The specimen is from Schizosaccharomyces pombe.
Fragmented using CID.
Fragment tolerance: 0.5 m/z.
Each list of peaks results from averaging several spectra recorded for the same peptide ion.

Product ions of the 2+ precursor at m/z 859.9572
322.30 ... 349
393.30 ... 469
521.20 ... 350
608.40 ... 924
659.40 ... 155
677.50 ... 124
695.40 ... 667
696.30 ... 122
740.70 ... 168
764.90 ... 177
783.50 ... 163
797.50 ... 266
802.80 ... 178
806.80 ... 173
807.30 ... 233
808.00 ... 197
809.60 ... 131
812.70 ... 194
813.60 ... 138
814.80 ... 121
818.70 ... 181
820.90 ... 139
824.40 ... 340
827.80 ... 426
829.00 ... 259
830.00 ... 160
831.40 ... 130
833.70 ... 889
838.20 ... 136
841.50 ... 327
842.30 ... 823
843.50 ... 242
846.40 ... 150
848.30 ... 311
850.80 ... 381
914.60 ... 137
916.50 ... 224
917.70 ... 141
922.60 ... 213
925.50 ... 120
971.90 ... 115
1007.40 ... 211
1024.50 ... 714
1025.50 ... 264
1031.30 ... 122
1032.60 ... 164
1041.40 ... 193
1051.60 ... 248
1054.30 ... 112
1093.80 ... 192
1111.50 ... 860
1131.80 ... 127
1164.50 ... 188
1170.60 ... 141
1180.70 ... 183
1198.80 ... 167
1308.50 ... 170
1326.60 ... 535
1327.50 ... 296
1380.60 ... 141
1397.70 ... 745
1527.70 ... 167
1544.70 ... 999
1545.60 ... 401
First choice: AIQLELENLSSQAFR
Confidence: 99%
Modified residues: none; Formula: C75H123N21O25; Calculated monoisotopic mass: 1717.8999 Da; Matched intensity: 54%; Source protein: Gamma tubulin complex adapter mto1 (mto1, O94488); Position in protein: 858-872
Matched peaks: [(322.30, "y2"), (393.30, "y3"), (521.20, "y4"), (608.40, "y5"), (695.40, "y6"), (696.30, "y6 iso1"), (797.50, "b7"), (824.40, "y14(2+)"), (850.80, "prec-H2O(2+)"), (922.60, "y8"), (1024.50, "b9"), (1025.50, "b9 iso1"), (1051.60, "y9"), (1111.50, "b10"), (1164.50, "y10"), (1180.70, "b11-H2O"), (1198.80, "b11"), (1326.60, "b12"), (1327.50, "b12 iso1"), (1380.60, "b13-NH3"), (1397.70, "b13"), (1527.70, "b14-NH3"), (1544.70, "b14"), (1545.60, "b14 iso1")]